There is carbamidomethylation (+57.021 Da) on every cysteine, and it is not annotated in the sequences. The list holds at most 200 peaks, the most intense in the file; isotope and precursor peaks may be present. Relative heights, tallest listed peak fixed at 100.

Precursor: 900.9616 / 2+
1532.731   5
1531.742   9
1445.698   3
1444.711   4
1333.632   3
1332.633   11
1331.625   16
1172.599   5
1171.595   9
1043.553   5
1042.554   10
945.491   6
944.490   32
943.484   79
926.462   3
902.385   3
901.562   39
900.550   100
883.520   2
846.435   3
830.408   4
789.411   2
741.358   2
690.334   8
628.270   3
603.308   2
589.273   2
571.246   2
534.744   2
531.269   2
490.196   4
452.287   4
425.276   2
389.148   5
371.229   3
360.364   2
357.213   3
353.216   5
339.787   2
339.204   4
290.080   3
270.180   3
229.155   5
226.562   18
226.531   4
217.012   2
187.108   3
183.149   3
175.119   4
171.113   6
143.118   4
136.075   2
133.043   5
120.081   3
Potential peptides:
1) GLVSLCEVPGVSGREEL (confidence 99%)
Modified residues: only the fixed ones
Calculated mass: 1799.9087 Da
Mass error: -0.1 ppm
Matched intensity: 53%
Cleavages seen: 10 of 16
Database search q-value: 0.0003
Peptide ends: one end was not made by the enzyme
Assignments: y(9) = 943.484; y(9) isotope = 944.490; y(12) = 1331.625; y(12) isotope = 1332.633; y(10) = 1042.554; y(14) = 1531.742; y(11) = 1171.595; y(9) 2nd isotope = 945.491; b(2) = 171.113; int CEV = 389.148; immonium C(cam) = 133.043; y(10) isotope = 1043.553; y(11) isotope = 1172.599; int VPGV = 353.216; int SLCE = 490.196; b(4)-H2O = 339.204; y(13) = 1444.711; a(2) = 143.118; b(5)-H2O = 452.287; int CE = 290.080; y(8) = 846.435; b(3) = 270.180; y(12) 2nd isotope = 1333.632; b(4) = 357.213; int VS = 187.108; y(9)-NH3 = 926.462; y(5) = 603.308; b(7)-H2O = 741.358; y(7) = 789.411

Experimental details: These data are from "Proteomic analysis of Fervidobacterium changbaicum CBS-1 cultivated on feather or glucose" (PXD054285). Sample origin: Fervidobacterium changbaicum. Sample details: strain: CBS-1; genome: CP026721. Proteolytic enzyme: trypsin. Which instrument? Orbitrap Exploris 480.